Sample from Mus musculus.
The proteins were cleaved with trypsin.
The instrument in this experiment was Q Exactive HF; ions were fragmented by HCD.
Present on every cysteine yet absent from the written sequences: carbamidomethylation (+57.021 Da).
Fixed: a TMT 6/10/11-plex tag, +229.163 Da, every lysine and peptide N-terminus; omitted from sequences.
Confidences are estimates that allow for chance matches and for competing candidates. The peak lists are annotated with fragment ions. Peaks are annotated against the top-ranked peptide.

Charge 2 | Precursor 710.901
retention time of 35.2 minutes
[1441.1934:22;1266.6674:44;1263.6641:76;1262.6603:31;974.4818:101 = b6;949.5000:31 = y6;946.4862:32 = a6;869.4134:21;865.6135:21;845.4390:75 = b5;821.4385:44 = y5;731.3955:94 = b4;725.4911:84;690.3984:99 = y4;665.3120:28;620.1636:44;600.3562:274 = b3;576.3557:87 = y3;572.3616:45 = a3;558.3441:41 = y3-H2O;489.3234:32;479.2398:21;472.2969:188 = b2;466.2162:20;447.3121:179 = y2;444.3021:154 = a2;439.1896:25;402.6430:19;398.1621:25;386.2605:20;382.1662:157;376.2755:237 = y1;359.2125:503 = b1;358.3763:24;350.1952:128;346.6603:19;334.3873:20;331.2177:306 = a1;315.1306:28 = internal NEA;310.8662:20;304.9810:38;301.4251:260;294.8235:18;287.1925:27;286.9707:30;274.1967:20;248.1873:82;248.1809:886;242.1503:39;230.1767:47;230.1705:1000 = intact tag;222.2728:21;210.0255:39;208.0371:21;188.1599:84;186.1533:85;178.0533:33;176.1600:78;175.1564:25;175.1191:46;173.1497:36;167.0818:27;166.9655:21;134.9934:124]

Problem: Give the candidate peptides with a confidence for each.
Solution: EIQMNEAK
Confidence: high, 99%